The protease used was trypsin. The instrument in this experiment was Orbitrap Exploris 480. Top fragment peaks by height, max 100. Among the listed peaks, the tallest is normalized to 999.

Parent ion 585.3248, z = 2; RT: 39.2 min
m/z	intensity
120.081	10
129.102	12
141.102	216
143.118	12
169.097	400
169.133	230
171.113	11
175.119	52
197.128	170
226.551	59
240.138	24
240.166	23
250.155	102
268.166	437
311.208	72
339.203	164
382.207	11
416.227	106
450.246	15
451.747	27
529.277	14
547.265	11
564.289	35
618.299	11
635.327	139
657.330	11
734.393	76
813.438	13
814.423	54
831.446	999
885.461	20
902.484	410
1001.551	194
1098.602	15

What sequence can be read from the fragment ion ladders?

Taking the precursor at m/z 585.3248 with its charge of 2+, we get a neutral mass of 1168.635 Da.

y ladder as read from the C-terminus, with water plus a proton (19.018) as the base:
y1 175.119: +156.101 = R
y3 450.246: +275.127 = a gap that fits F + Q, or K + M(+15.99) (order open)
y4 564.289: +114.043 = N
y5 635.327: +71.038 = A
y6 734.393: +99.066 = V
y7 831.446: +97.053 = P
y8 902.484: +71.038 = A
y9 1001.551: +99.067 = V
y10 1098.602: +97.051 = P
The last y ion falls 71.04 short of MH+, which corresponds to A

With a proton (1.007) as the starting point, the b ladder from the N-terminus reads:
b2 169.097: +168.090 = a gap that fits A + P (order open)
b3 268.166: +99.069 = V
b4 339.203: +71.037 = A

These singly charged ions give only part of the sequence: APVAPVAN[275.127 Da]R.

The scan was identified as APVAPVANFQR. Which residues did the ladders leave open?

Gap 275.127 -> FQ (275.127)
The peptide's calculated mass is 1168.635 Da.

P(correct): 99%
Peak assignments: 831.446 = y7 | 268.166 = b3 | 902.484 = y8 | 169.097 = b2 | 169.133 = internal-PV-28 | 141.102 = a2 | 1001.551 = y9 | 197.128 = internal-PV | 339.203 = b4 | 635.327 = y5 | 416.227 = y7^2 | 250.155 = b3-18 | 734.393 = y6 | 311.208 = a4 | 814.423 = y7-17 | 175.119 = y1 | 564.289 = y4 | 451.747 = y8^2 | 885.461 = y8-17 | 450.246 = y3 | 1098.602 = y10 | 529.277 = internal-PVANF | 143.118 = internal-VA-28 | 618.299 = y5-17 | 547.265 = y4-17 | 171.113 = internal-VA | 382.207 = internal-PVAN | 120.081 = Imm-F